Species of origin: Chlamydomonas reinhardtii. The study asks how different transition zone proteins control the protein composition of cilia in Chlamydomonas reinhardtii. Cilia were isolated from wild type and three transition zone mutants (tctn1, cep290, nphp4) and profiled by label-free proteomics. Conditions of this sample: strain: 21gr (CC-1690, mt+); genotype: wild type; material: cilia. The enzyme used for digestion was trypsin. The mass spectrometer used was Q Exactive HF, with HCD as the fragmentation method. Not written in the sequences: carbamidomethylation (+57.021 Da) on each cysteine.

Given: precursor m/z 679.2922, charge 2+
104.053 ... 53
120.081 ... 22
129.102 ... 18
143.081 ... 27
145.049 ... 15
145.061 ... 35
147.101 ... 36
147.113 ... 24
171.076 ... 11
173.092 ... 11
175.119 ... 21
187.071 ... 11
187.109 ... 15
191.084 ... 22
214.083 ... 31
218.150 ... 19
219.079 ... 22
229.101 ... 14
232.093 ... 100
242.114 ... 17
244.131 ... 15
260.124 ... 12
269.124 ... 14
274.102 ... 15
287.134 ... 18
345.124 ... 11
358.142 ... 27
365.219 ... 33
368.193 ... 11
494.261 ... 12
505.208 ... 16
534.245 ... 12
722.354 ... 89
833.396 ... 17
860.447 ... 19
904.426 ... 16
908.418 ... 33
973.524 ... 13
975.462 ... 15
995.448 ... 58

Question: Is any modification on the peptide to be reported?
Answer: No, none.

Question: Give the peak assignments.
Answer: 147.113 is y1, 218.150 is y2, 365.219 is y3, 494.261 is y4, 722.354 is y6, 908.418 is y8, 995.448 is y9, 145.061 is b2, 232.093 is b3, 129.102 is y1-H2O, 214.083 is b3-H2O, 345.124 is b4-H2O, 187.071 is int GE, 191.084 is int SM-CO, 219.079 is int SM, 229.101 is int PM, 274.102 is int SGE, 358.142 is int EPM, 505.208 is int PMEF, 104.053 is imm. M, 120.081 is imm. F

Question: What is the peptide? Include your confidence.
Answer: SGSMSGEPMEFAK
Certainty: 99%

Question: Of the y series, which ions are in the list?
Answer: y1, y2, y3, y4, y6, y8 and y9.

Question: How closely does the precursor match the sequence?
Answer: The m/z should be 679.2918 in theory, so the error is +0.6 ppm.

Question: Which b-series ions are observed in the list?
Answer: b2 and b3.

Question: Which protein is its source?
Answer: VWFA domain-containing protein (CHLRE_08g364300v5, A0A2K3DGS4), residues 333 to 345.